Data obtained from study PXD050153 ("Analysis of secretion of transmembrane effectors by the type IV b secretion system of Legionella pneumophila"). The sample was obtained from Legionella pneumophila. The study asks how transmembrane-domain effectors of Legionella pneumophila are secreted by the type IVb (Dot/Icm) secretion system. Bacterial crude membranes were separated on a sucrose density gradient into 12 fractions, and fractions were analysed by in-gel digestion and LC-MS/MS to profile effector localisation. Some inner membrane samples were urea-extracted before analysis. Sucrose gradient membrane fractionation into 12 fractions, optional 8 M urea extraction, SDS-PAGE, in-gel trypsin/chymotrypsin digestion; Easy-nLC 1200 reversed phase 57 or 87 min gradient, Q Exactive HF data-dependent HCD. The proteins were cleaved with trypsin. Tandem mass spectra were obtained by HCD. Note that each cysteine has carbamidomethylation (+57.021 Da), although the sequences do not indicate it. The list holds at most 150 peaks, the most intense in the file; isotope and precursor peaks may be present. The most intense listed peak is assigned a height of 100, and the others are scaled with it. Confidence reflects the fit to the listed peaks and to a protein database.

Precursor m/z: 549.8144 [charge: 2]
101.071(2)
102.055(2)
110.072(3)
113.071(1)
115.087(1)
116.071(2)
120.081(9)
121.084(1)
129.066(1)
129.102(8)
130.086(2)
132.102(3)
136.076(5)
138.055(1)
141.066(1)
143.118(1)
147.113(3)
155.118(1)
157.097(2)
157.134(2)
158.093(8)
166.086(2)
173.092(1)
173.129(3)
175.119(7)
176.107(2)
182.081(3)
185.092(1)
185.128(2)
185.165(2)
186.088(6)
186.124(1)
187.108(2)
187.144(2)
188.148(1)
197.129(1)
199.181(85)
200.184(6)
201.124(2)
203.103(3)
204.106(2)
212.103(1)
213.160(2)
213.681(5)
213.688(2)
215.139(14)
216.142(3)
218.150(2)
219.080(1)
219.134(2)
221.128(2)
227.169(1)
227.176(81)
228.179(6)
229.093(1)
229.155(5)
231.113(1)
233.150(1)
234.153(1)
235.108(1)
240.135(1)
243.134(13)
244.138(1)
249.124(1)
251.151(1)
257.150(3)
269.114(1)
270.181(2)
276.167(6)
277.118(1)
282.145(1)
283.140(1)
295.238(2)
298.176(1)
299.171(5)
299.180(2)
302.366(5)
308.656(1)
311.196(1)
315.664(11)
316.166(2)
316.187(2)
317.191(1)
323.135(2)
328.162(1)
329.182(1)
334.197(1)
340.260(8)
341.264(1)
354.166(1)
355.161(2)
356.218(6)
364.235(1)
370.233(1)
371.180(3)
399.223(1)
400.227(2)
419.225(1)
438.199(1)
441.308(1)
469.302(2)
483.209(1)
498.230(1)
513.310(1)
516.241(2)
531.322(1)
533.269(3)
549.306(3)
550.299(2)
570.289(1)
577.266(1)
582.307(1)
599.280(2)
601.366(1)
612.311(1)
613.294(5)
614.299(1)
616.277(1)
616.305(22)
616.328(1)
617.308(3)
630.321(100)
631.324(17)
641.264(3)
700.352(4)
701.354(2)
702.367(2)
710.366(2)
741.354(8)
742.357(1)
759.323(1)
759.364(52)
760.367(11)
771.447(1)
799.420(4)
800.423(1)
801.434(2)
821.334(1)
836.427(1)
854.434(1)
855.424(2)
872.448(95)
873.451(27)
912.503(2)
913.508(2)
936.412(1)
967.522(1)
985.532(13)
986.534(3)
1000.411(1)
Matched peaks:
ion	m/z
imm. E	102.06
y1-17	158.09
y1	175.12
a2	199.18
a2 M+1	200.18
internal PN	212.10
internal IE-28	215.14
internal IE-28 M+1	216.14
b2	227.18
b2 M+1	228.18
internal IE	243.13
internal IE M+1	244.14
y2	276.17
y5^2	315.66
y5^2 M+1	316.17
b3	340.26
b3 M+1	341.26
internal PNE[Methyl]	355.16
internal LIE	356.22
y6-18^2	371.18
y3	419.23
a4	441.31
b4	469.30
y4-17	516.24
y4	533.27
y5-18	612.31
y5-17	613.29
y5-17 M+1	614.30
y5	630.32
y5 M+1	631.32
y6-18	741.35
y6-18 M+1	742.36
y6	759.36
y6 M+1	760.37
y7-18	854.43
y7-17	855.42
y7	872.45
y7 M+1	873.45
y8-18	967.52
y8	985.53
y8 M+1	986.53
Putative peptide: ILIEPNE[Methyl]TR - very likely, 90%
Chemical formula: C48H83N13O16
Monoisotopic mass: 1097.6081 Da
Precursor mass error: +5.6 ppm
Share of listed intensity explained: 74%
Neutral mass: 1097.614 Da
Residues the ladder does not order: none